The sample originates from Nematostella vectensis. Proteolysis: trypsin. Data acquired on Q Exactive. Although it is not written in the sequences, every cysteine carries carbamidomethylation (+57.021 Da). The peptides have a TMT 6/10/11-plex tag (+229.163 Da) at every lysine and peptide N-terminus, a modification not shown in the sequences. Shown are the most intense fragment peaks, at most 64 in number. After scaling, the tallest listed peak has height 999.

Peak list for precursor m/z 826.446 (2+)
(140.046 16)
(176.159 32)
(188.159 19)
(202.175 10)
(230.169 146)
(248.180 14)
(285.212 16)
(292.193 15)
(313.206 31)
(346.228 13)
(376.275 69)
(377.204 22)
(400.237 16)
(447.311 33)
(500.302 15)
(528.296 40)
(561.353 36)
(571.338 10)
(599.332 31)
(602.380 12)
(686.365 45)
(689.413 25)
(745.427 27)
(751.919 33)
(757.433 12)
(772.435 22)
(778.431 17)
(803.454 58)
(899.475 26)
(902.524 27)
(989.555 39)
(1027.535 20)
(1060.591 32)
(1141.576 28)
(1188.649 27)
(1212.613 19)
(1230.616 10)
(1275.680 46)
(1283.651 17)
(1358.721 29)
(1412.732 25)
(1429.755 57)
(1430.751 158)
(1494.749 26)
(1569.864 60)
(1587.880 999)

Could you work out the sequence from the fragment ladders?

Precursor m/z 826.446, charge 2+, neutral mass 1650.877 Da.

y ions, from the C-terminus, starting at water plus a proton (19.018):
y1 376.275: +357.257 = K(+229.16)
y2 447.311: +71.036 = A
y3 561.353: +114.042 = N
y4 689.413: +128.060 = Q
y5 803.454: +114.041 = N
y6 902.524: +99.070 = V
y7 989.555: +87.031 = S
y8 1060.591: +71.036 = A
y9 1188.649: +128.058 = Q
y10 1275.680: +87.031 = S
End of the y ladder to MH+: 376.20 = M(+15.99) with the terminal +229.16

The peptide that matches is M(ox)SQASVNQNAK, with a calculated mass of 1650.876 Da.

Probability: 0.99
Fragment ions:
230.169  whole tag
376.275  y1
377.204  b1
400.237  b2-CH4SO
447.311  y2
528.296  b3-CH4SO
561.353  y3
599.332  b4-CH4SO
686.365  b5-CH4SO
689.413  y4
803.454  y5
899.475  b7-CH4SO
902.524  y6
989.555  y7
1027.535  b8-CH4SO
1060.591  y8
1141.576  b9-CH4SO
1188.649  y9
1212.613  b10-CH4SO
1275.680  y10